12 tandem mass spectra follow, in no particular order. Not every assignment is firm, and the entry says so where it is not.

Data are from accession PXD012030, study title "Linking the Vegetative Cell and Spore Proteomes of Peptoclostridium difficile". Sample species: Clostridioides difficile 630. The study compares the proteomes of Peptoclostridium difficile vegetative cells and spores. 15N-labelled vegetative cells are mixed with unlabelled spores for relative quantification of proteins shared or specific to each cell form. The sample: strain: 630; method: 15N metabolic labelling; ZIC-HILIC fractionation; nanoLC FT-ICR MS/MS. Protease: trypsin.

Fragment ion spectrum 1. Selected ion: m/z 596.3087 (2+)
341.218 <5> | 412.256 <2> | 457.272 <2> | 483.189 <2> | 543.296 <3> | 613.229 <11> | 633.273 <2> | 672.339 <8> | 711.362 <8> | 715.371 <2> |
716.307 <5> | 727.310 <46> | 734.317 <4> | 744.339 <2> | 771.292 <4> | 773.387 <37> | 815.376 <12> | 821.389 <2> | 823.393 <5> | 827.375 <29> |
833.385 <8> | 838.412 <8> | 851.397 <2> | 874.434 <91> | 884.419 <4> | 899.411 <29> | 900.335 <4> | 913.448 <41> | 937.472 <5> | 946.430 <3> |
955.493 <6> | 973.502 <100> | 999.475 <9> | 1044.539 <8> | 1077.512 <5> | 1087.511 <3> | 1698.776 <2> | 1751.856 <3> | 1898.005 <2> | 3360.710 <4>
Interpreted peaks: 341.22: y_3, 412.26: y_4, 543.30: y_5, 672.34: y_6, 773.39: y_7, 874.43: y_8, 973.50: y_9, 1044.54: y_10, 851.40: b_8, 955.49: y_9-H2O, 833.39: b_8-H2O
Plausible peptides:
1) FAVTTEMAPPK [high, 99%]
Modified residues: none

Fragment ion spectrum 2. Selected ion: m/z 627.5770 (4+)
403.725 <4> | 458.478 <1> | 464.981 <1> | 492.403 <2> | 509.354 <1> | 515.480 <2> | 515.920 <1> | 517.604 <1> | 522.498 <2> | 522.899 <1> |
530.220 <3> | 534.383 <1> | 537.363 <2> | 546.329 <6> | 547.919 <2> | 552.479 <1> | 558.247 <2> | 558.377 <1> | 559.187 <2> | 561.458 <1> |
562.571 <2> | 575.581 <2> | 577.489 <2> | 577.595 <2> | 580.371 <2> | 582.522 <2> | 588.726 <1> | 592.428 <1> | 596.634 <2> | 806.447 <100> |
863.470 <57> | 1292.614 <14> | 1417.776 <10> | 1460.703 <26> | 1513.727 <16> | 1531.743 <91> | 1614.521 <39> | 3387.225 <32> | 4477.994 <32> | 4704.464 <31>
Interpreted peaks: 546.33: y_5, 806.45: y_7, 403.73: y_7^2, 863.47: y_8, 1292.61: b_11, 1460.70: b_13, 1531.74: b_14, 1513.73: b_14-H2O
Plausible peptides:
1) M[Oxidation]KHEVIHTNDAPAALGPYSQAIK [medium, 80%]

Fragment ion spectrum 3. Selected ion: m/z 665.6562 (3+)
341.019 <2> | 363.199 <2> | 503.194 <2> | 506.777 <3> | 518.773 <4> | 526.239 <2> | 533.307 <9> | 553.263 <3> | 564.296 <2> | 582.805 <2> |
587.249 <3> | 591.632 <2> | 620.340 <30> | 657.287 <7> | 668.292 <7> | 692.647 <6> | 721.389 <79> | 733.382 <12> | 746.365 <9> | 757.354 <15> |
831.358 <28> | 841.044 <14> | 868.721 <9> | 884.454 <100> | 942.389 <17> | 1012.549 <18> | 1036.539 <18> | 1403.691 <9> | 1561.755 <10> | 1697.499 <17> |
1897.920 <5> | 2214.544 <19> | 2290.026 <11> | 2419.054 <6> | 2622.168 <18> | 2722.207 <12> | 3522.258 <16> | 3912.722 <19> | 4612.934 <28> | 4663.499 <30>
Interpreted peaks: 553.26: y_4, 668.29: y_5, 831.36: y_6, 733.38: b_5, 1036.54: b_8, 518.77: b_8^2, 582.81: b_9^2, 942.39: y_7-NH3
Plausible peptides:
1) YRHYLFGVQYDEYNK [fairly high, 90%]
Modified residues: none

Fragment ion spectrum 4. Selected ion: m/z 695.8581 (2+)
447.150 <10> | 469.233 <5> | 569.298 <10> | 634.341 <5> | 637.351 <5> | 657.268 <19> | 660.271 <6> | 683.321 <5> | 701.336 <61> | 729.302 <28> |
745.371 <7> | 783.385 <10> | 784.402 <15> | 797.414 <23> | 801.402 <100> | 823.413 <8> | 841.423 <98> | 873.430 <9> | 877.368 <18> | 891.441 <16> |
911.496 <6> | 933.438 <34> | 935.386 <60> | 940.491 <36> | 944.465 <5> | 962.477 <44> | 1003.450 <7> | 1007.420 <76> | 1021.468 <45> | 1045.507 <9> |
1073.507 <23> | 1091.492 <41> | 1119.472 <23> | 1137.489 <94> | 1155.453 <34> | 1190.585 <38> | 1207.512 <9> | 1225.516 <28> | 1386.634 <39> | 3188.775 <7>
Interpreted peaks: 634.34: y_6, 891.44: y_8, 962.48: y_9, 1190.59: y_11, 745.37: y_7-NH3, 873.43: y_8-H2O, 944.47: y_9-H2O, 1073.51: y_10-H2O
Plausible peptides:
1) SIVEAEQTADSIK [fairly high, 90%]
Modified residues: none

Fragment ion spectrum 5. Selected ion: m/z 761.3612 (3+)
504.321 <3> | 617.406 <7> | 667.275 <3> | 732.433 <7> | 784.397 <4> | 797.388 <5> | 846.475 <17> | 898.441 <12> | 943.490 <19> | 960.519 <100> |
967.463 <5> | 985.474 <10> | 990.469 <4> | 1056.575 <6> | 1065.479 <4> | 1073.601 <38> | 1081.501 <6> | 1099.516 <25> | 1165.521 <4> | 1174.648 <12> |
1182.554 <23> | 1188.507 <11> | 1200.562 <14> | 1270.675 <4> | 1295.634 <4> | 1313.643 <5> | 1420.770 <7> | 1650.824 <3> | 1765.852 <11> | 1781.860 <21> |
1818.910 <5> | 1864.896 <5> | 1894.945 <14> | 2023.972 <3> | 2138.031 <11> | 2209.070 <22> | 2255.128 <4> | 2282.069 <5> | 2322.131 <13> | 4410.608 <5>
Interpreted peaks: 1420.77: y_11, 1650.82: y_13, 1765.85: y_14, 1864.90: y_15, 2282.07: p
Plausible peptides:
1) SDNTVDDDYRIEYLASHIR [low, 60%]

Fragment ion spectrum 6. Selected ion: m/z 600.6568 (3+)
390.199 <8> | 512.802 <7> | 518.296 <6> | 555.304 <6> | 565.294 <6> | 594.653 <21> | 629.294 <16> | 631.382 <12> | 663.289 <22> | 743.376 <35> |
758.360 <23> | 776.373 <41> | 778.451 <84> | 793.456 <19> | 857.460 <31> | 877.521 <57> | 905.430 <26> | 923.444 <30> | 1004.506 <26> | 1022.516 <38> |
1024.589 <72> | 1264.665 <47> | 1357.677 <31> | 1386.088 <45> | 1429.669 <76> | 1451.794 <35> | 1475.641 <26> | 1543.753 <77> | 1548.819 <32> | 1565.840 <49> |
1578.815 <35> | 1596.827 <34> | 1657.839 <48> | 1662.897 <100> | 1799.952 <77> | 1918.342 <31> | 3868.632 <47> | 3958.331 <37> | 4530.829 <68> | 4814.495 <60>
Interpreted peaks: 390.20: y_4, 518.30: y_5, 631.38: y_6, 778.45: y_7, 877.52: y_8, 1024.59: y_9, 512.80: y_9^2, 1451.79: y_13, 1565.84: y_14, 1662.90: y_15, 663.29: b_6, 776.37: b_7, 923.44: b_8, 1022.52: b_9, 1596.83: b_14, 1548.82: y_14-NH3, 758.36: b_7-H2O, 905.43: b_8-H2O, 1004.51: b_9-H2O, 1264.67: b_11-H2O, 1578.82: b_14-H2O, 594.65: p-H2O^3, 1799.95: p
Plausible peptides:
1) HPNGEQIFVFLKGEGK [high, 99%]
Modified residues: none

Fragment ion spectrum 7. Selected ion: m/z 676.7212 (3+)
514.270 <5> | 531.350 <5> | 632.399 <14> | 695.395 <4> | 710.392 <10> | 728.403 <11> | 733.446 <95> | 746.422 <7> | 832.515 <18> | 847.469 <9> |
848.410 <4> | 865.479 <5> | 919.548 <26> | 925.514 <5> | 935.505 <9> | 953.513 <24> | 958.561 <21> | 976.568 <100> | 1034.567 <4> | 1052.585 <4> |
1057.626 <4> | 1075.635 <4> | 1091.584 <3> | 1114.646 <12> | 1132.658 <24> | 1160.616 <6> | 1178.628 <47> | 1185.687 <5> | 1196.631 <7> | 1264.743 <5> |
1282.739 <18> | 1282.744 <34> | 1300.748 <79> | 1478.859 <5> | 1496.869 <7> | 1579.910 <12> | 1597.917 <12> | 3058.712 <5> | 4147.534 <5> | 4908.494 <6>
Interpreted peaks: 531.35: y_5, 632.40: y_6, 733.45: y_7, 832.52: y_8, 919.55: y_9, 976.57: y_10, 1075.64: y_11, 1132.66: y_12, 1300.75: y_14, 1496.87: y_16, 1597.92: y_17, 728.40: b_7, 953.51: b_10, 1052.59: b_11, 1196.63: b_13, 958.56: y_10-H2O, 1057.63: y_11-H2O, 1114.65: y_12-H2O, 1185.69: y_13-H2O, 1282.74: y_14-H2O, 1478.86: y_16-H2O, 1579.91: y_17-H2O, 514.27: b_5-H2O, 710.39: b_7-H2O, 935.51: b_10-H2O, 1034.57: b_11-H2O, 1091.58: b_12-H2O, 1178.63: b_13-H2O, 925.51: a_10
Plausible peptides:
1) VSMITPVPAGVGSVTTSILAK [high, 99%]
Modified residues: none

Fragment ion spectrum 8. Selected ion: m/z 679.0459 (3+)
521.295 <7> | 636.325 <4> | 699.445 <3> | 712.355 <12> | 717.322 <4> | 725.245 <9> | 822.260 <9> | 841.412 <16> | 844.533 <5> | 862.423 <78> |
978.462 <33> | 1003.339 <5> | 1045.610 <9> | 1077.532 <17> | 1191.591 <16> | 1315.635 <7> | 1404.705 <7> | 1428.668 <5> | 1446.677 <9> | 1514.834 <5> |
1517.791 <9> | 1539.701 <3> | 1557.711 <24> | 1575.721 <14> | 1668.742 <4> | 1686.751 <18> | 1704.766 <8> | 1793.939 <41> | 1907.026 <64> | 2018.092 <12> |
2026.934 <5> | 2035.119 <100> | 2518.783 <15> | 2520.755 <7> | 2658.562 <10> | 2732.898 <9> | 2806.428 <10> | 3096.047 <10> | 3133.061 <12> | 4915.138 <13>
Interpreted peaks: 521.30: y_5, 636.33: y_6, 862.42: y_8, 1191.59: y_11, 1404.71: y_13, 1517.79: y_14, 1793.94: y_16, 1907.03: y_17, 844.53: b_7, 1045.61: b_9, 1514.83: b_13, 2035.12: p
Plausible peptides:
1) KLLYINVNSKPEDLSSSK [high, 99%]
Modified residues: none

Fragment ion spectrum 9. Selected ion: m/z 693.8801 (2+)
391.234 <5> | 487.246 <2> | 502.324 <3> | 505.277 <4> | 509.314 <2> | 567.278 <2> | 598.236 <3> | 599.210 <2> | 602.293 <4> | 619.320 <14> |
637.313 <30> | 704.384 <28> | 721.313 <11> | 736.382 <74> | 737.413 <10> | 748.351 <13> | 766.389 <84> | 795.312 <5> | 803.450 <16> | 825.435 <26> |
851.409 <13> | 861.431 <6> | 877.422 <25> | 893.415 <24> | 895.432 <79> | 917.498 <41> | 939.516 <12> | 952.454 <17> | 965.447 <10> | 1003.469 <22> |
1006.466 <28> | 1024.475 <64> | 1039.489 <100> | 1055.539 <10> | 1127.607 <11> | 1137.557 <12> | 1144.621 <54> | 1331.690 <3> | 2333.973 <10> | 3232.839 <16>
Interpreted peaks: 502.32: y_4, 704.38: y_6, 803.45: y_7, 917.50: y_8, 1144.62: y_10, 567.28: b_5-NH3
Plausible peptides:
1) LENLNVSDLEIK [fairly high, 90%]
Modified residues: none

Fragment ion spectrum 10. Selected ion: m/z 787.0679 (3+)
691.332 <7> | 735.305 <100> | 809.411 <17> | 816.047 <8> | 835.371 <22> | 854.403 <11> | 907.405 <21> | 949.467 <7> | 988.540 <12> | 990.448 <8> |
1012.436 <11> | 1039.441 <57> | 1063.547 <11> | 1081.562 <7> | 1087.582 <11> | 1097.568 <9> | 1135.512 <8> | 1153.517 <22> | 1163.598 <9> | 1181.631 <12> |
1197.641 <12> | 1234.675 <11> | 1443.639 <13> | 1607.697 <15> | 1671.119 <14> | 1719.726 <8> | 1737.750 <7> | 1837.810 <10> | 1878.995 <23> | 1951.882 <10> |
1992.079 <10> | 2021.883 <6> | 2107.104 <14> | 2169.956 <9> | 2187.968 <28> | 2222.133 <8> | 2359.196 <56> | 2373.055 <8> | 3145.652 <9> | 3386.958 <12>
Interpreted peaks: 988.54: y_9, 1234.68: y_11, 1879.00: y_17, 1992.08: y_18, 2107.10: y_19, 2222.13: y_20, 1012.44: b_9, 2359.20: p
Plausible peptides:
1) HDDLPESAFLFVGTIEDAVRK [fairly high, 90%]
Modified residues: none

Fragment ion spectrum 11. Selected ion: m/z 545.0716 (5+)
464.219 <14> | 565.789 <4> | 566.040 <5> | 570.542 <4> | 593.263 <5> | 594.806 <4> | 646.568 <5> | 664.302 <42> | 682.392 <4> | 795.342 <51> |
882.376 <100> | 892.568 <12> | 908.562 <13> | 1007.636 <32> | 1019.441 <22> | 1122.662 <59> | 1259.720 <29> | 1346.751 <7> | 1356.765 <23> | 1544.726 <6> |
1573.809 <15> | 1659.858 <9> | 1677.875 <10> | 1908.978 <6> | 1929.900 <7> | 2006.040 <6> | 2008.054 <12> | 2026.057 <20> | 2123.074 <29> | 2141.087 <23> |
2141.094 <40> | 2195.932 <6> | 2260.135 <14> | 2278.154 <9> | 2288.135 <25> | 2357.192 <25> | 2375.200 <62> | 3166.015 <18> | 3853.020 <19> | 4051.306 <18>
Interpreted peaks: 464.22: y_4, 593.26: y_5, 664.30: y_6, 882.38: y_8, 1019.44: y_9, 1544.73: y_14, 2026.06: y_18, 2141.09: y_19, 2278.15: y_20, 2375.20: y_21, 2008.05: y_18-H2O, 2123.07: y_19-H2O, 2260.14: y_20-H2O, 2357.19: y_21-H2O, 1908.98: b_17-H2O
Plausible peptides:
1) MTNPHDVIIRPVVTEHSMAEMGEK [fairly high, 90%]
Modified residues: none

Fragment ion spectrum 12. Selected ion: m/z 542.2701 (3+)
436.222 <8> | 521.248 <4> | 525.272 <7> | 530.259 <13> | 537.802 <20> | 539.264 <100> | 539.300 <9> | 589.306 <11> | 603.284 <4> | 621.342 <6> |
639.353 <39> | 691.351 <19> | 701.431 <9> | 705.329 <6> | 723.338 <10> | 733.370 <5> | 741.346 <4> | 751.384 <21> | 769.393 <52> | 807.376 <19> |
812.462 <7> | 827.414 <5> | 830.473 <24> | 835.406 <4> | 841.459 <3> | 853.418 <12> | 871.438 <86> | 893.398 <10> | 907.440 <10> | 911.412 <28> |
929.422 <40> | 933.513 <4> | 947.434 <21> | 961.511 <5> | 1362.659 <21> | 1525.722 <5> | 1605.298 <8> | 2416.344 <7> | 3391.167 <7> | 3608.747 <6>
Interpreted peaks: 933.51: y_9, 1362.66: y_14, 1525.72: y_15
Plausible peptides:
1) VYGEGADSQGVSATRK [low, 60%]